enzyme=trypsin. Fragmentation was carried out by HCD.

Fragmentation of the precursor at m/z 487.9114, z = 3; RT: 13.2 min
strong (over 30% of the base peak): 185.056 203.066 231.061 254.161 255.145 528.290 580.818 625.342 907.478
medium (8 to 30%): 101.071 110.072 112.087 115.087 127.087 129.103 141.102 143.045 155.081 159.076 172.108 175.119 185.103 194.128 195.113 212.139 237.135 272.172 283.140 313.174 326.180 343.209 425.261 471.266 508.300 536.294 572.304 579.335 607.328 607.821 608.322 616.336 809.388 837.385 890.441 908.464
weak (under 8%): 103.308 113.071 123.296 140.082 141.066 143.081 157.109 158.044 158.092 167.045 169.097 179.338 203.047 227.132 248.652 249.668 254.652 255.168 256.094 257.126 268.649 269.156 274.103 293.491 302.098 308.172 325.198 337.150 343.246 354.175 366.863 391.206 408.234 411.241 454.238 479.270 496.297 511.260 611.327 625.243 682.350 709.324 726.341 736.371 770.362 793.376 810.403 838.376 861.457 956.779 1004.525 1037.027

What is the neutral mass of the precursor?
A neutral mass of 1460.712 Da follows from (m/z − 1.00728) × 3.

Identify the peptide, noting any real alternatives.
DDAPRPGQPGQAPR (almost certain, 99%)

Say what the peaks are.
y1 175.119; y2 272.172; y3 343.209; y3²⁺ 172.108; y4 471.266; y5 528.290; y6 625.342; y6²⁺ 313.174; y9 907.478; y9²⁺ 454.238; y11²⁺ 580.818; y12²⁺ 616.336; b2 231.061; b3 302.098; b7 709.324; b8 837.385; y1-H2O 157.109; y1-NH3 158.092; y2-H2O 254.161; y2-NH3 255.145; y3-H2O 325.198; y3-NH3 326.180; y5-NH3 511.260; y7-NH3 736.371; y9-NH3 890.441; y11-NH3²⁺ 572.304; y12-NH3²⁺ 607.821; a2 203.066; a3 274.103; a8 809.388; int. PG-CO 127.087; int. AP-CO 141.102; int. PG 155.081; int. AP 169.097; int. GQA 257.126; int. PGQ 283.140; int. PGQA 354.175; int. PRPG 408.234; int. PRPGQ 536.294; immonium Q 101.071; immonium R-NH3 112.087; y12-NH3²⁺ iso1 608.322

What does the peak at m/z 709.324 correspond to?
The peak at m/z 709.324 belongs to b7, i.e. the first 7 residues (DDAPRPG), charge 1+.